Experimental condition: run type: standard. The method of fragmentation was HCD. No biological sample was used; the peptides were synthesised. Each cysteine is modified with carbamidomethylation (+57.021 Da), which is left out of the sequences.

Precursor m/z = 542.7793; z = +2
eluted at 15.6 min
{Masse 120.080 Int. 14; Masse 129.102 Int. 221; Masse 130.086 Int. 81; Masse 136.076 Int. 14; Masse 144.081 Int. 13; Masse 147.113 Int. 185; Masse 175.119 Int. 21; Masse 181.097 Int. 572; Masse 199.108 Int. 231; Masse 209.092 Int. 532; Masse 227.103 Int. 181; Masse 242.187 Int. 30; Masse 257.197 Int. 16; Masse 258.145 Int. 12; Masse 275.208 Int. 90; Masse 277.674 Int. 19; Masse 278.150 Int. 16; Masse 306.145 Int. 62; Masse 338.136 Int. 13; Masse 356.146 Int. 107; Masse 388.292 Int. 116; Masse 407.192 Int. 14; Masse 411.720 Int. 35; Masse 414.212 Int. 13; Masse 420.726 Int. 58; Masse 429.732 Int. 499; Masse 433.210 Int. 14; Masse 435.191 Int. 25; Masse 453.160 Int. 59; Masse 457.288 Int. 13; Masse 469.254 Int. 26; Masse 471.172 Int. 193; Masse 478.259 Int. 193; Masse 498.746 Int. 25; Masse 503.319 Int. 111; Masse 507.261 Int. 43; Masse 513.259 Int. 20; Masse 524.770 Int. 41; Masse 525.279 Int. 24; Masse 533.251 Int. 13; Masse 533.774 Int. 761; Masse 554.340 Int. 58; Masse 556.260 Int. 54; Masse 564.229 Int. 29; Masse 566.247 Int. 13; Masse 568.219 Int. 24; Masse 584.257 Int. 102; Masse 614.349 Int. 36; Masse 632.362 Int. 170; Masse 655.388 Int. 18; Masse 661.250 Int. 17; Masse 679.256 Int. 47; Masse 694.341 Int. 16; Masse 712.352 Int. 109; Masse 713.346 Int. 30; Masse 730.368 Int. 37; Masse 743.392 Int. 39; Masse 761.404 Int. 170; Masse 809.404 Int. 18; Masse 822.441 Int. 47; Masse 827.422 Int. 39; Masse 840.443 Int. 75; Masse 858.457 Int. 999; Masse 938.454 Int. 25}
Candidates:
  EPPEEDLKK, probability 99%
Modified residues: none | Molecular formula: C47H77N11O18 | Mass error: -0.7 ppm | Matched intensity: 80% | Observed mass: 1083.544 Da | Residues whose order the peaks leave open: none
Explained peaks:
{Masse 120.080 Int. 14 (?); Masse 129.102 Int. 221 (y(1)-H2O); Masse 130.086 Int. 81 (y(1)-NH3); Masse 136.076 Int. 14 (?); Masse 144.081 Int. 13 (?); Masse 147.113 Int. 185 (y(1)); Masse 175.119 Int. 21 (?); Masse 181.097 Int. 572 (?); Masse 199.108 Int. 231 (a(2)); Masse 209.092 Int. 532 (b(2)-H2O); Masse 227.103 Int. 181 (b(2)); Masse 242.187 Int. 30 (internal LK); Masse 257.197 Int. 16 (y(2)-H2O); Masse 258.145 Int. 12 (?); Masse 275.208 Int. 90 (y(2)); Masse 277.674 Int. 19 (?); Masse 278.150 Int. 16 (?); Masse 306.145 Int. 62 (b(3)-H2O); Masse 338.136 Int. 13 (internal PEE-H2O); Masse 356.146 Int. 107 (internal PEE); Masse 388.292 Int. 116 (y(3)); Masse 407.192 Int. 14 (?); Masse 411.720 Int. 35 (?); Masse 414.212 Int. 13 (?); Masse 420.726 Int. 58 (y(7)-H2O^2); Masse 429.732 Int. 499 (y(7)^2); Masse 433.210 Int. 14 (?); Masse 435.191 Int. 25 (b(4)-H2O); Masse 453.160 Int. 59 (?); Masse 457.288 Int. 13 (?); Masse 469.254 Int. 26 (y(8)-H2O^2); Masse 471.172 Int. 193 (internal PEED); Masse 478.259 Int. 193 (y(8)^2); Masse 498.746 Int. 25 (?); Masse 503.319 Int. 111 (y(4)); Masse 507.261 Int. 43 (?); Masse 513.259 Int. 20 (?); Masse 524.770 Int. 41 (?); Masse 525.279 Int. 24 (?); Masse 533.251 Int. 13 (?); Masse 533.774 Int. 761 (p-H2O^2); Masse 554.340 Int. 58 (?); Masse 556.260 Int. 54 (?); Masse 564.229 Int. 29 (b(5)-H2O); Masse 566.247 Int. 13 (?); Masse 568.219 Int. 24 (?); Masse 584.257 Int. 102 (internal PEEDL); Masse 614.349 Int. 36 (y(5)-H2O); Masse 632.362 Int. 170 (y(5)); Masse 655.388 Int. 18 (?); Masse 661.250 Int. 17 (?); Masse 679.256 Int. 47 (b(6)-H2O); Masse 694.341 Int. 16 (?); Masse 712.352 Int. 109 (internal PEEDLK); Masse 713.346 Int. 30 (?); Masse 730.368 Int. 37 (?); Masse 743.392 Int. 39 (y(6)-H2O); Masse 761.404 Int. 170 (y(6)); Masse 809.404 Int. 18 (?); Masse 822.441 Int. 47 (?); Masse 827.422 Int. 39 (?); Masse 840.443 Int. 75 (y(7)-H2O); Masse 858.457 Int. 999 (y(7)); Masse 938.454 Int. 25 (b(8))}